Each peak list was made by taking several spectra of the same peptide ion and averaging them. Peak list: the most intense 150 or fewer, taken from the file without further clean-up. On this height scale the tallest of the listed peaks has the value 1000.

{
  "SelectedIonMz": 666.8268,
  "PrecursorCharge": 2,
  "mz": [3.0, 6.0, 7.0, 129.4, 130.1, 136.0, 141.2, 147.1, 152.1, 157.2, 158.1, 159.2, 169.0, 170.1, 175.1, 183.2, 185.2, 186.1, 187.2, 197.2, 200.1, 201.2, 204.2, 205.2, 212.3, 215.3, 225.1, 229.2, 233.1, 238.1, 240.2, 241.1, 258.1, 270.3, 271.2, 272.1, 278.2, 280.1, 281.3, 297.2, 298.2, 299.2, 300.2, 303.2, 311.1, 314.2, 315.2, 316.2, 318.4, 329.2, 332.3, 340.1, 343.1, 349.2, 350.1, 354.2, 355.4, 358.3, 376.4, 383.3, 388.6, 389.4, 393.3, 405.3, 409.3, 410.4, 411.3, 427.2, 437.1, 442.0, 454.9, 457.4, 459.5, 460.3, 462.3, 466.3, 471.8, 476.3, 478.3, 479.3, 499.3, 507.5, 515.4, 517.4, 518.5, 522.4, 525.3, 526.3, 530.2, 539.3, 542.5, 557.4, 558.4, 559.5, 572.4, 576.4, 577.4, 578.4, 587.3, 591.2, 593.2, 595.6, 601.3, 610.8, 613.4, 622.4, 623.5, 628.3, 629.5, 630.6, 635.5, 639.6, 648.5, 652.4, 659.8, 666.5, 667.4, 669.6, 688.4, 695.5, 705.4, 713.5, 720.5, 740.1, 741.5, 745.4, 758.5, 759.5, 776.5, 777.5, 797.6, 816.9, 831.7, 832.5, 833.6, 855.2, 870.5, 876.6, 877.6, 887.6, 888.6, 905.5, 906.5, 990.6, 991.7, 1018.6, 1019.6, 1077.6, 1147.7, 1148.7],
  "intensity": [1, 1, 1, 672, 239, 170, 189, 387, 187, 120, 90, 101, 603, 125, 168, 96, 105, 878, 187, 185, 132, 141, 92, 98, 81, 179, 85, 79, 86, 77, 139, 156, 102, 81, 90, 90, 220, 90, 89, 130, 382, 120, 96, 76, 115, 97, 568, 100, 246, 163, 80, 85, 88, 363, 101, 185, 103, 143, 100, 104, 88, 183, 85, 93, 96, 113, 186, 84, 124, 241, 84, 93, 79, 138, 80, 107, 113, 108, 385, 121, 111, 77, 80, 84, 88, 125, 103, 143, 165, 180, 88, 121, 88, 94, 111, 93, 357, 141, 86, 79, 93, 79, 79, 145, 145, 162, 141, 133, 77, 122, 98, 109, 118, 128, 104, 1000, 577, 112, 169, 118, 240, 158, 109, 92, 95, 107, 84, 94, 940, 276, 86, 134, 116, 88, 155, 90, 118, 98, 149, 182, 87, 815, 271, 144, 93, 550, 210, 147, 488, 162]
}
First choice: GQELEAQVEAMK
Assignment confidence: 0.99
Modifications: none; Molecular formula: C55H93N15O21S; Calculated monoisotopic mass: 1331.6391 Da; Intensity explained: 38%
Ion assignments: y1 (147.1), y2 (278.2), y3 (349.2), y4 (478.3), y5 (577.4), y6 (705.4), y7 (776.5), y8 (905.5), y9 (1018.6), y10 (1147.7), b2 (186.1), b3 (315.2), b5 (557.4), b6 (628.3), y4-H2O (460.3), y6-NH3 (688.4), y7-NH3 (759.5), b2-NH3 (169.0), b3-H2O (297.2), b3-NH3 (298.2), b4-NH3 (411.3), b5-H2O (539.3), y3 isotope (350.1), y4 isotope (479.3), y5 isotope (578.4), y7 isotope (777.5), y8 isotope (906.5), y9 isotope (1019.6), y10 isotope (1148.7)

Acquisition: In terms of species, the sample is from Zea mays. MS2 fragmentation method: HCD. Fragment tolerance: 0.5 m/z.